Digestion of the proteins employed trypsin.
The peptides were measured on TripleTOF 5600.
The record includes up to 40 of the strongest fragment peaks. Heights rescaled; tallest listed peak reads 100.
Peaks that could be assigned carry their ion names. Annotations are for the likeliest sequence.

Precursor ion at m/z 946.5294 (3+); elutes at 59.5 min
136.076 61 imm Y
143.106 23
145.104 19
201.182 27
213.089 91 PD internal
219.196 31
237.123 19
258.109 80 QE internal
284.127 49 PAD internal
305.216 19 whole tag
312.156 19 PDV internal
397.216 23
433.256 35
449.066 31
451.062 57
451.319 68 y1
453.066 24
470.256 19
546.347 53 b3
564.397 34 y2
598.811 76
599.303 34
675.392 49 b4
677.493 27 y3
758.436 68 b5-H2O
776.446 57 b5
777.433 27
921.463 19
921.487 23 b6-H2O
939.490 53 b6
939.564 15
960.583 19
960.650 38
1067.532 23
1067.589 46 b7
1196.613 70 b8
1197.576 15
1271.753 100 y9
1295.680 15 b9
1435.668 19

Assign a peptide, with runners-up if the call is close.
{"(+304.21)-GAIETYQEVASLPDVPADLLK(+304.21)": "99%"}

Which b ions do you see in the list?
b3, b4, b5, b6, b7, b8 and b9.

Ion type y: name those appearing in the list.
y1, y2, y3 and y9.